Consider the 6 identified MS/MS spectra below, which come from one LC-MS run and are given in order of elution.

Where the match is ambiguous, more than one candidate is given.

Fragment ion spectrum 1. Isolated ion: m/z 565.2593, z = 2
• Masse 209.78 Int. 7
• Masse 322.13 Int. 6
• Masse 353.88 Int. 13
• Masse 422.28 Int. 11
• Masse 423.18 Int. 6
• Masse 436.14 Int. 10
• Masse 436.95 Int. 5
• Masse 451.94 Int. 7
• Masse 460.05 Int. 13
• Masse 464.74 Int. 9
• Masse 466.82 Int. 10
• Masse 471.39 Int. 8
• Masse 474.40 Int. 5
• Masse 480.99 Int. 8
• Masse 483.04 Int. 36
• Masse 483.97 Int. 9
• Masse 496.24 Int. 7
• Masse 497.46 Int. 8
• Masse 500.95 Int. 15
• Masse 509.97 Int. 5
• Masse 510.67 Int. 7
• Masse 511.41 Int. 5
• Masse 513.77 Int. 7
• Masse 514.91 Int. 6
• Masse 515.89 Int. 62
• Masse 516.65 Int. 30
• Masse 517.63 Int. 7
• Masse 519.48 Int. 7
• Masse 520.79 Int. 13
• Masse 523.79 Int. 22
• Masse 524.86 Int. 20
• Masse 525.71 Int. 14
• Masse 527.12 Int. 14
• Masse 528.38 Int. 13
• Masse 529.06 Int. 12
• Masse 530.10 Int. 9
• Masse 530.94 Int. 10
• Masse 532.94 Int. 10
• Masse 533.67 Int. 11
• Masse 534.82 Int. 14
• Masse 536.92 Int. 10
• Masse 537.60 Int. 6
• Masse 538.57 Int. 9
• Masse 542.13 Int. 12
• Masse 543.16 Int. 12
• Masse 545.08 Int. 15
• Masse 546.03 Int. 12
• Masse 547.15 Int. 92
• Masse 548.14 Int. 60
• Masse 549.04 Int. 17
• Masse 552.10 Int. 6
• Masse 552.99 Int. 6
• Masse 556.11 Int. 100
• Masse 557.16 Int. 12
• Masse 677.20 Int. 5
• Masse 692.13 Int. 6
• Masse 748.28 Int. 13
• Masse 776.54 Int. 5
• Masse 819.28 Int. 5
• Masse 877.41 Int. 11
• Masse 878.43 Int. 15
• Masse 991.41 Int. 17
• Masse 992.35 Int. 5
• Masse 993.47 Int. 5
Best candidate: HNEAAAIC(+57.02)DK via the M+1 peak (very high)
Bonds covered: 5 of 9
Identified fragments:
• Masse 209.78 Int. 7 unknown
• Masse 322.13 Int. 6 unknown
• Masse 353.88 Int. 13 unknown
• Masse 422.28 Int. 11 y3+
• Masse 423.18 Int. 6 unknown
• Masse 436.14 Int. 10 unknown
• Masse 436.95 Int. 5 unknown
• Masse 451.94 Int. 7 b4+
• Masse 460.05 Int. 13 unknown
• Masse 464.74 Int. 9 unknown
• Masse 466.82 Int. 10 unknown
• Masse 471.39 Int. 8 unknown
• Masse 474.40 Int. 5 unknown
• Masse 480.99 Int. 8 unknown
• Masse 483.04 Int. 36 unknown
• Masse 483.97 Int. 9 unknown
• Masse 496.24 Int. 7 y9++
• Masse 497.46 Int. 8 unknown
• Masse 500.95 Int. 15 unknown
• Masse 509.97 Int. 5 unknown
• Masse 510.67 Int. 7 unknown
• Masse 511.41 Int. 5 unknown
• Masse 513.77 Int. 7 unknown
• Masse 514.91 Int. 6 unknown
• Masse 515.89 Int. 62 unknown
• Masse 516.65 Int. 30 unknown
• Masse 517.63 Int. 7 unknown
• Masse 519.48 Int. 7 unknown
• Masse 520.79 Int. 13 unknown
• Masse 523.79 Int. 22 unknown
• Masse 524.86 Int. 20 unknown
• Masse 525.71 Int. 14 unknown
• Masse 527.12 Int. 14 unknown
• Masse 528.38 Int. 13 unknown
• Masse 529.06 Int. 12 unknown
• Masse 530.10 Int. 9 unknown
• Masse 530.94 Int. 10 unknown
• Masse 532.94 Int. 10 unknown
• Masse 533.67 Int. 11 unknown
• Masse 534.82 Int. 14 unknown
• Masse 536.92 Int. 10 unknown
• Masse 537.60 Int. 6 unknown
• Masse 538.57 Int. 9 unknown
• Masse 542.13 Int. 12 unknown
• Masse 543.16 Int. 12 unknown
• Masse 545.08 Int. 15 unknown
• Masse 546.03 Int. 12 unknown
• Masse 547.15 Int. 92 unknown
• Masse 548.14 Int. 60 unknown
• Masse 549.04 Int. 17 unknown
• Masse 552.10 Int. 6 unknown
• Masse 552.99 Int. 6 unknown
• Masse 556.11 Int. 100 parent-H2O++
• Masse 557.16 Int. 12 unknown
• Masse 677.20 Int. 5 y6+
• Masse 692.13 Int. 6 unknown
• Masse 748.28 Int. 13 y7+
• Masse 776.54 Int. 5 unknown
• Masse 819.28 Int. 5 unknown
• Masse 877.41 Int. 11 y8+
• Masse 878.43 Int. 15 unknown
• Masse 991.41 Int. 17 y9+
• Masse 992.35 Int. 5 y9+ iso1
• Masse 993.47 Int. 5 unknown

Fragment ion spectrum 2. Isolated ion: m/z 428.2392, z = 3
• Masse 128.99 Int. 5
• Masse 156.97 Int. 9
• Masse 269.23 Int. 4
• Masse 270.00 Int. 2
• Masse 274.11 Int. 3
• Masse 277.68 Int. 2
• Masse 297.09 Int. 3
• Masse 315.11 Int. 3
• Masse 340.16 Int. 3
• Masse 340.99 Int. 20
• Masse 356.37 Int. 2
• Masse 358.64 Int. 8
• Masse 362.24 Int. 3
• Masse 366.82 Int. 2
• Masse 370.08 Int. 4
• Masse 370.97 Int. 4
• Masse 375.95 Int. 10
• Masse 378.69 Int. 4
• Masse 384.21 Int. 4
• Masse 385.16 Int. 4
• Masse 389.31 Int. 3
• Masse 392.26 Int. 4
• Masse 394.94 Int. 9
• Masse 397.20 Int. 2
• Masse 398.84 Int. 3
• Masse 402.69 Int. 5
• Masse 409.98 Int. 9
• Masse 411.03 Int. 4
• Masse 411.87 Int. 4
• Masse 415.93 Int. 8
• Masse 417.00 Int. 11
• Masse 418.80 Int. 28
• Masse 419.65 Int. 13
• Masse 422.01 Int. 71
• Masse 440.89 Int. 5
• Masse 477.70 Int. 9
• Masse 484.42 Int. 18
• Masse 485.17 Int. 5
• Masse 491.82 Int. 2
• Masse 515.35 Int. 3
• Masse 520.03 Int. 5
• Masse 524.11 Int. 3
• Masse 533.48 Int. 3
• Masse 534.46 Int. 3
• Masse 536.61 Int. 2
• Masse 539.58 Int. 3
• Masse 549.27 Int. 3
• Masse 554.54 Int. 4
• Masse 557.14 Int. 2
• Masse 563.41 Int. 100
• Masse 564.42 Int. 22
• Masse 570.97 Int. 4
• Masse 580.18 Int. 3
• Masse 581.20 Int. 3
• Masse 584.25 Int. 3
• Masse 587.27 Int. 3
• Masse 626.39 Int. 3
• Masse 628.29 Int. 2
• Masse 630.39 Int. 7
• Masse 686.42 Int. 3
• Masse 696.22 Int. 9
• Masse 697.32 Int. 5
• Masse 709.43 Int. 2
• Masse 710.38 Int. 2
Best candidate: GVSASLPQNRPR via the M+1 peak (very high)
Bonds covered: 3 of 11
Identified fragments:
• Masse 128.99 Int. 5 unknown
• Masse 156.97 Int. 9 b2+
• Masse 269.23 Int. 4 unknown
• Masse 270.00 Int. 2 unknown
• Masse 274.11 Int. 3 unknown
• Masse 277.68 Int. 2 unknown
• Masse 297.09 Int. 3 unknown
• Masse 315.11 Int. 3 b4+
• Masse 340.16 Int. 3 unknown
• Masse 340.99 Int. 20 unknown
• Masse 356.37 Int. 2 unknown
• Masse 358.64 Int. 8 unknown
• Masse 362.24 Int. 3 unknown
• Masse 366.82 Int. 2 unknown
• Masse 370.08 Int. 4 unknown
• Masse 370.97 Int. 4 unknown
• Masse 375.95 Int. 10 y10+++ or y6-NH3++
• Masse 378.69 Int. 4 unknown
• Masse 384.21 Int. 4 unknown
• Masse 385.16 Int. 4 unknown
• Masse 389.31 Int. 3 unknown
• Masse 392.26 Int. 4 unknown
• Masse 394.94 Int. 9 unknown
• Masse 397.20 Int. 2 unknown
• Masse 398.84 Int. 3 unknown
• Masse 402.69 Int. 5 unknown
• Masse 409.98 Int. 9 unknown
• Masse 411.03 Int. 4 unknown
• Masse 411.87 Int. 4 unknown
• Masse 415.93 Int. 8 unknown
• Masse 417.00 Int. 11 unknown
• Masse 418.80 Int. 28 b9-H2O++
• Masse 419.65 Int. 13 unknown
• Masse 422.01 Int. 71 parent-H2O+++
• Masse 440.89 Int. 5 unknown
• Masse 477.70 Int. 9 unknown
• Masse 484.42 Int. 18 y8++
• Masse 485.17 Int. 5 unknown
• Masse 491.82 Int. 2 unknown
• Masse 515.35 Int. 3 b6+
• Masse 520.03 Int. 5 unknown
• Masse 524.11 Int. 3 unknown
• Masse 533.48 Int. 3 unknown
• Masse 534.46 Int. 3 unknown
• Masse 536.61 Int. 2 unknown
• Masse 539.58 Int. 3 unknown
• Masse 549.27 Int. 3 unknown
• Masse 554.54 Int. 4 unknown
• Masse 557.14 Int. 2 unknown
• Masse 563.41 Int. 100 y10++
• Masse 564.42 Int. 22 unknown
• Masse 570.97 Int. 4 unknown
• Masse 580.18 Int. 3 unknown
• Masse 581.20 Int. 3 unknown
• Masse 584.25 Int. 3 unknown
• Masse 587.27 Int. 3 unknown
• Masse 626.39 Int. 3 unknown
• Masse 628.29 Int. 2 unknown
• Masse 630.39 Int. 7 unknown
• Masse 686.42 Int. 3 unknown
• Masse 696.22 Int. 9 unknown
• Masse 697.32 Int. 5 unknown
• Masse 709.43 Int. 2 unknown
• Masse 710.38 Int. 2 unknown

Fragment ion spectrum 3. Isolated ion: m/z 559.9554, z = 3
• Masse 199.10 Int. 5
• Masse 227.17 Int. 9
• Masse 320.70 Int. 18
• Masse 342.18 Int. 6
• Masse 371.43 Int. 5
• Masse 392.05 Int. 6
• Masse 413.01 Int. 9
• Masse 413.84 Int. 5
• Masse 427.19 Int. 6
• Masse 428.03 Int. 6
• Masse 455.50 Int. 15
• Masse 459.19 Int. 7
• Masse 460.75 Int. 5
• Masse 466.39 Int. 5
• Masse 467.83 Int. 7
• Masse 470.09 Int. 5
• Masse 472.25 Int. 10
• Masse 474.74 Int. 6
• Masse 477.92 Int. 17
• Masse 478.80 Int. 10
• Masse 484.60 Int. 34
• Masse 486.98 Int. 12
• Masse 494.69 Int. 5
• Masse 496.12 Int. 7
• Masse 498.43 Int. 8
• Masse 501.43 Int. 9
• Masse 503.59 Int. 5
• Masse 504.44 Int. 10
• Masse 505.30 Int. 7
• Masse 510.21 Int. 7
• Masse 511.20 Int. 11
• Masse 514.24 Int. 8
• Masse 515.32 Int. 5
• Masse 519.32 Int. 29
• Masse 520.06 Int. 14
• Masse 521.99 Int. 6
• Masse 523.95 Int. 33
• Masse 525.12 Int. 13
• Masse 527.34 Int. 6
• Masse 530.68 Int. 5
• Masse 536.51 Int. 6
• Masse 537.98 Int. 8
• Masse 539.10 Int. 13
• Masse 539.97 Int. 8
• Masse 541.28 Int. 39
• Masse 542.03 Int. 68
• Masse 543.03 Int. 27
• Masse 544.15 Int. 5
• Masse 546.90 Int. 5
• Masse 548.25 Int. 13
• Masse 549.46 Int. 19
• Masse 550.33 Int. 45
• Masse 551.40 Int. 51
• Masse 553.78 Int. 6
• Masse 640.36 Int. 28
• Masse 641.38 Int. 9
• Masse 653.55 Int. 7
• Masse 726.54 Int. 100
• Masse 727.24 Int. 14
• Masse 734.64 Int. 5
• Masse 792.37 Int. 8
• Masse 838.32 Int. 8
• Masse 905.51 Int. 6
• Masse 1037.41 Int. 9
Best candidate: RYNQFEAQPATVPR via the M+1 peak (very high)
Bonds covered: 5 of 13
Identified fragments:
• Masse 199.10 Int. 5 unknown
• Masse 227.17 Int. 9 unknown
• Masse 320.70 Int. 18 y6++
• Masse 342.18 Int. 6 unknown
• Masse 371.43 Int. 5 unknown
• Masse 392.05 Int. 6 unknown
• Masse 413.01 Int. 9 unknown
• Masse 413.84 Int. 5 unknown
• Masse 427.19 Int. 6 unknown
• Masse 428.03 Int. 6 unknown
• Masse 455.50 Int. 15 b7++
• Masse 459.19 Int. 7 unknown
• Masse 460.75 Int. 5 unknown
• Masse 466.39 Int. 5 unknown
• Masse 467.83 Int. 7 unknown
• Masse 470.09 Int. 5 unknown
• Masse 472.25 Int. 10 y4+
• Masse 474.74 Int. 6 unknown
• Masse 477.92 Int. 17 unknown
• Masse 478.80 Int. 10 unknown
• Masse 484.60 Int. 34 y9++
• Masse 486.98 Int. 12 unknown
• Masse 494.69 Int. 5 unknown
• Masse 496.12 Int. 7 unknown
• Masse 498.43 Int. 8 unknown
• Masse 501.43 Int. 9 unknown
• Masse 503.59 Int. 5 unknown
• Masse 504.44 Int. 10 unknown
• Masse 505.30 Int. 7 unknown
• Masse 510.21 Int. 7 unknown
• Masse 511.20 Int. 11 unknown
• Masse 514.24 Int. 8 unknown
• Masse 515.32 Int. 5 unknown
• Masse 519.32 Int. 29 b8++
• Masse 520.06 Int. 14 unknown
• Masse 521.99 Int. 6 unknown
• Masse 523.95 Int. 33 unknown
• Masse 525.12 Int. 13 unknown
• Masse 527.34 Int. 6 unknown
• Masse 530.68 Int. 5 unknown
• Masse 536.51 Int. 6 unknown
• Masse 537.98 Int. 8 unknown
• Masse 539.10 Int. 13 unknown
• Masse 539.97 Int. 8 unknown
• Masse 541.28 Int. 39 unknown
• Masse 542.03 Int. 68 unknown
• Masse 543.03 Int. 27 unknown
• Masse 544.15 Int. 5 unknown
• Masse 546.90 Int. 5 unknown
• Masse 548.25 Int. 13 unknown
• Masse 549.46 Int. 19 y10-H2O++
• Masse 550.33 Int. 45 unknown
• Masse 551.40 Int. 51 unknown
• Masse 553.78 Int. 6 parent-H2O+++
• Masse 640.36 Int. 28 y6+
• Masse 641.38 Int. 9 y6+ iso1
• Masse 653.55 Int. 7 unknown
• Masse 726.54 Int. 100 unknown
• Masse 727.24 Int. 14 unknown
• Masse 734.64 Int. 5 unknown
• Masse 792.37 Int. 8 unknown
• Masse 838.32 Int. 8 b6+
• Masse 905.51 Int. 6 unknown
• Masse 1037.41 Int. 9 b8+

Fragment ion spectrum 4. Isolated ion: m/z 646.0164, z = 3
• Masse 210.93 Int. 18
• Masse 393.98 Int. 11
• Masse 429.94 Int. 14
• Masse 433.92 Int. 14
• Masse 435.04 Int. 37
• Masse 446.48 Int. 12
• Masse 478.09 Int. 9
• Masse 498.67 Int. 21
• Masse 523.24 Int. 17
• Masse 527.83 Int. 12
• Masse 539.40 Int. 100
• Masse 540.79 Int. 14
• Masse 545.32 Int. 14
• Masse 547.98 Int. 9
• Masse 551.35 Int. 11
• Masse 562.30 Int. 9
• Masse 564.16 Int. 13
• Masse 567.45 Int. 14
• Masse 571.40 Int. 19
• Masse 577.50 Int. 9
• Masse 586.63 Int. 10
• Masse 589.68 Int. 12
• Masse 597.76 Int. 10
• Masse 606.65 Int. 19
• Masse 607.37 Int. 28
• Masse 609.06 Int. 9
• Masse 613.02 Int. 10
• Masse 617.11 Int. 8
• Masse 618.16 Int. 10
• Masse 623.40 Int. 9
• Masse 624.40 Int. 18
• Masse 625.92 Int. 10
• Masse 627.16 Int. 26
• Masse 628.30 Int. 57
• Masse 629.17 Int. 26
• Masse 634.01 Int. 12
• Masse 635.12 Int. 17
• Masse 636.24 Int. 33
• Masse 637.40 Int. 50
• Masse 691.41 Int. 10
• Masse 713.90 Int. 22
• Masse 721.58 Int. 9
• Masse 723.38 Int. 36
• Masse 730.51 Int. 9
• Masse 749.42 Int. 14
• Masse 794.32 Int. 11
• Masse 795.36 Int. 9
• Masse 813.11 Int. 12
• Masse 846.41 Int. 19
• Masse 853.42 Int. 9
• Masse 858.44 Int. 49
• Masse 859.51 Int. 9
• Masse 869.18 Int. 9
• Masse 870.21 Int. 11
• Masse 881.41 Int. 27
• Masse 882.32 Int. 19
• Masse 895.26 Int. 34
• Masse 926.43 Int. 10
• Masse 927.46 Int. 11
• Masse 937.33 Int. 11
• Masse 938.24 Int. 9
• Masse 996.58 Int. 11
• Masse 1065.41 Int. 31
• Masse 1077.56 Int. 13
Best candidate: KPPAGAPAPAPVSAVDAYQK via the M+1 peak (very high)
Bonds covered: 9 of 19
Identified fragments:
• Masse 210.93 Int. 18 unknown
• Masse 393.98 Int. 11 unknown
• Masse 429.94 Int. 14 b10++
• Masse 433.92 Int. 14 unknown
• Masse 435.04 Int. 37 unknown
• Masse 446.48 Int. 12 unknown
• Masse 478.09 Int. 9 unknown
• Masse 498.67 Int. 21 unknown
• Masse 523.24 Int. 17 unknown
• Masse 527.83 Int. 12 b12++
• Masse 539.40 Int. 100 y10++
• Masse 540.79 Int. 14 unknown
• Masse 545.32 Int. 14 unknown
• Masse 547.98 Int. 9 unknown
• Masse 551.35 Int. 11 unknown
• Masse 562.30 Int. 9 unknown
• Masse 564.16 Int. 13 unknown
• Masse 567.45 Int. 14 unknown
• Masse 571.40 Int. 19 b13++
• Masse 577.50 Int. 9 unknown
• Masse 586.63 Int. 10 unknown
• Masse 589.68 Int. 12 unknown
• Masse 597.76 Int. 10 unknown
• Masse 606.65 Int. 19 unknown
• Masse 607.37 Int. 28 unknown
• Masse 609.06 Int. 9 unknown
• Masse 613.02 Int. 10 unknown
• Masse 617.11 Int. 8 unknown
• Masse 618.16 Int. 10 unknown
• Masse 623.40 Int. 9 y12++
• Masse 624.40 Int. 18 y5+
• Masse 625.92 Int. 10 unknown
• Masse 627.16 Int. 26 unknown
• Masse 628.30 Int. 57 unknown
• Masse 629.17 Int. 26 unknown
• Masse 634.01 Int. 12 unknown
• Masse 635.12 Int. 17 unknown
• Masse 636.24 Int. 33 unknown
• Masse 637.40 Int. 50 unknown
• Masse 691.41 Int. 10 unknown
• Masse 713.90 Int. 22 b16++
• Masse 721.58 Int. 9 unknown
• Masse 723.38 Int. 36 y6+
• Masse 730.51 Int. 9 unknown
• Masse 749.42 Int. 14 b17++
• Masse 794.32 Int. 11 y7+
• Masse 795.36 Int. 9 unknown
• Masse 813.11 Int. 12 unknown
• Masse 846.41 Int. 19 unknown
• Masse 853.42 Int. 9 unknown
• Masse 858.44 Int. 49 b10+
• Masse 859.51 Int. 9 b10+ iso1
• Masse 869.18 Int. 9 unknown
• Masse 870.21 Int. 11 unknown
• Masse 881.41 Int. 27 y8+
• Masse 882.32 Int. 19 y8+ iso1
• Masse 895.26 Int. 34 b19++
• Masse 926.43 Int. 10 unknown
• Masse 927.46 Int. 11 unknown
• Masse 937.33 Int. 11 unknown
• Masse 938.24 Int. 9 unknown
• Masse 996.58 Int. 11 unknown
• Masse 1065.41 Int. 31 unknown
• Masse 1077.56 Int. 13 y10+

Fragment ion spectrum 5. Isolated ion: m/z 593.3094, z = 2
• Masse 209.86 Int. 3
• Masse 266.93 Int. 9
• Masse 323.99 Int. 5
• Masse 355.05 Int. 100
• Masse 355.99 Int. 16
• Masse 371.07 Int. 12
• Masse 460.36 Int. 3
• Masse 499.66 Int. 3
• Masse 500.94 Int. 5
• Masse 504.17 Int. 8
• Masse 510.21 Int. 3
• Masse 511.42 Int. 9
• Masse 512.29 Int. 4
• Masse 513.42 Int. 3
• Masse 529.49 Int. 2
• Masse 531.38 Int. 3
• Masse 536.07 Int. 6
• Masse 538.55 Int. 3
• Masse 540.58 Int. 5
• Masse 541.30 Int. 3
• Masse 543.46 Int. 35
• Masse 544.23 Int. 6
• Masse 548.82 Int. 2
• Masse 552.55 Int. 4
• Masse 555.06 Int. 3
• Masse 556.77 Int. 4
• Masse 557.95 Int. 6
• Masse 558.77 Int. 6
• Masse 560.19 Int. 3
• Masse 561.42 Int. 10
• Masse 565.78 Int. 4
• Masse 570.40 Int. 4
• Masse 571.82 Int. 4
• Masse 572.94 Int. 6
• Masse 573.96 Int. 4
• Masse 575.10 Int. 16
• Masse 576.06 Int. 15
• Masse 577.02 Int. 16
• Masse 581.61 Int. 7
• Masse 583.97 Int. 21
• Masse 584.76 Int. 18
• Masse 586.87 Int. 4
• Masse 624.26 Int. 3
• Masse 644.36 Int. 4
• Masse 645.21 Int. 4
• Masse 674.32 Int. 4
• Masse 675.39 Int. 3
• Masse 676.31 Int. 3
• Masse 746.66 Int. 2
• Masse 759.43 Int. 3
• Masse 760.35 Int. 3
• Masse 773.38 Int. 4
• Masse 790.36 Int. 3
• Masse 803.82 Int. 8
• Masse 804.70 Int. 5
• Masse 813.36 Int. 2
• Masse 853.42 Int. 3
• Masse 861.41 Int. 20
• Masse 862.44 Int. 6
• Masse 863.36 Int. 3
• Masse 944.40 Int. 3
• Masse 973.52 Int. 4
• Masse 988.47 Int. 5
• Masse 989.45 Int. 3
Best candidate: VC(+57.02)AEAIEKHK via the M+1 peak (high)
Bonds covered: 5 of 9
Identified fragments:
• Masse 209.86 Int. 3 unknown
• Masse 266.93 Int. 9 unknown
• Masse 323.99 Int. 5 unknown
• Masse 355.05 Int. 100 unknown
• Masse 355.99 Int. 16 unknown
• Masse 371.07 Int. 12 unknown
• Masse 460.36 Int. 3 b4+
• Masse 499.66 Int. 3 unknown
• Masse 500.94 Int. 5 unknown
• Masse 504.17 Int. 8 unknown
• Masse 510.21 Int. 3 unknown
• Masse 511.42 Int. 9 unknown
• Masse 512.29 Int. 4 unknown
• Masse 513.42 Int. 3 unknown
• Masse 529.49 Int. 2 unknown
• Masse 531.38 Int. 3 b5+
• Masse 536.07 Int. 6 unknown
• Masse 538.55 Int. 3 unknown
• Masse 540.58 Int. 5 unknown
• Masse 541.30 Int. 3 y4+
• Masse 543.46 Int. 35 y9++
• Masse 544.23 Int. 6 unknown
• Masse 548.82 Int. 2 unknown
• Masse 552.55 Int. 4 unknown
• Masse 555.06 Int. 3 unknown
• Masse 556.77 Int. 4 unknown
• Masse 557.95 Int. 6 unknown
• Masse 558.77 Int. 6 unknown
• Masse 560.19 Int. 3 unknown
• Masse 561.42 Int. 10 unknown
• Masse 565.78 Int. 4 unknown
• Masse 570.40 Int. 4 unknown
• Masse 571.82 Int. 4 unknown
• Masse 572.94 Int. 6 unknown
• Masse 573.96 Int. 4 unknown
• Masse 575.10 Int. 16 unknown
• Masse 576.06 Int. 15 unknown
• Masse 577.02 Int. 16 unknown
• Masse 581.61 Int. 7 unknown
• Masse 583.97 Int. 21 parent-H2O++
• Masse 584.76 Int. 18 unknown
• Masse 586.87 Int. 4 unknown
• Masse 624.26 Int. 3 unknown
• Masse 644.36 Int. 4 b6+
• Masse 645.21 Int. 4 unknown
• Masse 674.32 Int. 4 unknown
• Masse 675.39 Int. 3 unknown
• Masse 676.31 Int. 3 unknown
• Masse 746.66 Int. 2 unknown
• Masse 759.43 Int. 3 unknown
• Masse 760.35 Int. 3 unknown
• Masse 773.38 Int. 4 b7+
• Masse 790.36 Int. 3 unknown
• Masse 803.82 Int. 8 unknown
• Masse 804.70 Int. 5 unknown
• Masse 813.36 Int. 2 unknown
• Masse 853.42 Int. 3 unknown
• Masse 861.41 Int. 20 unknown
• Masse 862.44 Int. 6 unknown
• Masse 863.36 Int. 3 unknown
• Masse 944.40 Int. 3 unknown
• Masse 973.52 Int. 4 unknown
• Masse 988.47 Int. 5 unknown
• Masse 989.45 Int. 3 unknown

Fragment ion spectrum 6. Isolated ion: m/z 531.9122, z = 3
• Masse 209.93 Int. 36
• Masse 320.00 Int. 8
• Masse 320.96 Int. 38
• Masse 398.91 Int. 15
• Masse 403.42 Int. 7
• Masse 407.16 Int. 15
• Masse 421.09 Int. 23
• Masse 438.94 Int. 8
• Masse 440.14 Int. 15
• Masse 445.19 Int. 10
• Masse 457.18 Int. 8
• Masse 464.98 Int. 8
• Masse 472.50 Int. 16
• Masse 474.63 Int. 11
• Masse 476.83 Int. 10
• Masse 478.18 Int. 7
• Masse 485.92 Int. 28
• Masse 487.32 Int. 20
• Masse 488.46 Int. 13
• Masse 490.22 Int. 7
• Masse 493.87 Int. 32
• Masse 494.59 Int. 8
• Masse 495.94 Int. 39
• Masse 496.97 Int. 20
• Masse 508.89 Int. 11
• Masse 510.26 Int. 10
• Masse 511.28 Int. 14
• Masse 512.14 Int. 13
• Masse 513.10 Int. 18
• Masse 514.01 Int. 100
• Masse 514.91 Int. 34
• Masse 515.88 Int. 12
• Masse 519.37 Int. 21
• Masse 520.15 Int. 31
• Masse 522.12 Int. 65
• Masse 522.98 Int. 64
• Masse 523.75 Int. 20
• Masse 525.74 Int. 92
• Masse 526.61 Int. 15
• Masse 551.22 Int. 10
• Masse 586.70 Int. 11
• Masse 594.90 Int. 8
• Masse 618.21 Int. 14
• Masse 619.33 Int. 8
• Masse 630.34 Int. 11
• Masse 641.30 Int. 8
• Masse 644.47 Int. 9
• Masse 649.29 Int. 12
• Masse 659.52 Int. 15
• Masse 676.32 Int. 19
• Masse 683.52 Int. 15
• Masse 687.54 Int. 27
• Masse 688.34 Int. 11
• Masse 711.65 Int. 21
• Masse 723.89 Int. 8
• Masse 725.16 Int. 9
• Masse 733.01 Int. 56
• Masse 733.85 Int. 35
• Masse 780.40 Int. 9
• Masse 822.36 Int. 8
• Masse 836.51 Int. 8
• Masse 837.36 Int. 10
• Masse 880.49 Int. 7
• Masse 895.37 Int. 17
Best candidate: KLGDHFDMDLMDR via the M+1 peak (very high)
Bonds covered: 7 of 12
Identified fragments:
• Masse 209.93 Int. 36 unknown
• Masse 320.00 Int. 8 unknown
• Masse 320.96 Int. 38 unknown
• Masse 398.91 Int. 15 unknown
• Masse 403.42 Int. 7 unknown
• Masse 407.16 Int. 15 b7++
• Masse 421.09 Int. 23 y3+
• Masse 438.94 Int. 8 unknown
• Masse 440.14 Int. 15 unknown
• Masse 445.19 Int. 10 unknown
• Masse 457.18 Int. 8 unknown
• Masse 464.98 Int. 8 unknown
• Masse 472.50 Int. 16 unknown
• Masse 474.63 Int. 11 unknown
• Masse 476.83 Int. 10 unknown
• Masse 478.18 Int. 7 unknown
• Masse 485.92 Int. 28 unknown
• Masse 487.32 Int. 20 unknown
• Masse 488.46 Int. 13 unknown
• Masse 490.22 Int. 7 unknown
• Masse 493.87 Int. 32 unknown
• Masse 494.59 Int. 8 unknown
• Masse 495.94 Int. 39 unknown
• Masse 496.97 Int. 20 unknown
• Masse 508.89 Int. 11 unknown
• Masse 510.26 Int. 10 unknown
• Masse 511.28 Int. 14 unknown
• Masse 512.14 Int. 13 unknown
• Masse 513.10 Int. 18 unknown
• Masse 514.01 Int. 100 unknown
• Masse 514.91 Int. 34 unknown
• Masse 515.88 Int. 12 unknown
• Masse 519.37 Int. 21 unknown
• Masse 520.15 Int. 31 unknown
• Masse 522.12 Int. 65 y8++
• Masse 522.98 Int. 64 unknown
• Masse 523.75 Int. 20 unknown
• Masse 525.74 Int. 92 parent-H2O+++
• Masse 526.61 Int. 15 unknown
• Masse 551.22 Int. 10 b5+
• Masse 586.70 Int. 11 b10++
• Masse 594.90 Int. 8 unknown
• Masse 618.21 Int. 14 unknown
• Masse 619.33 Int. 8 unknown
• Masse 630.34 Int. 11 unknown
• Masse 641.30 Int. 8 unknown
• Masse 644.47 Int. 9 unknown
• Masse 649.29 Int. 12 y5+
• Masse 659.52 Int. 15 unknown
• Masse 676.32 Int. 19 y11++
• Masse 683.52 Int. 15 unknown
• Masse 687.54 Int. 27 unknown
• Masse 688.34 Int. 11 unknown
• Masse 711.65 Int. 21 unknown
• Masse 723.89 Int. 8 unknown
• Masse 725.16 Int. 9 unknown
• Masse 733.01 Int. 56 y12++
• Masse 733.85 Int. 35 unknown
• Masse 780.40 Int. 9 y6+
• Masse 822.36 Int. 8 unknown
• Masse 836.51 Int. 8 unknown
• Masse 837.36 Int. 10 unknown
• Masse 880.49 Int. 7 unknown
• Masse 895.37 Int. 17 y7+

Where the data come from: enzyme=trypsin. The spectra were recorded with CID fragmentation. Low-resolution MS/MS; allow 0.5 m/z on fragment masses.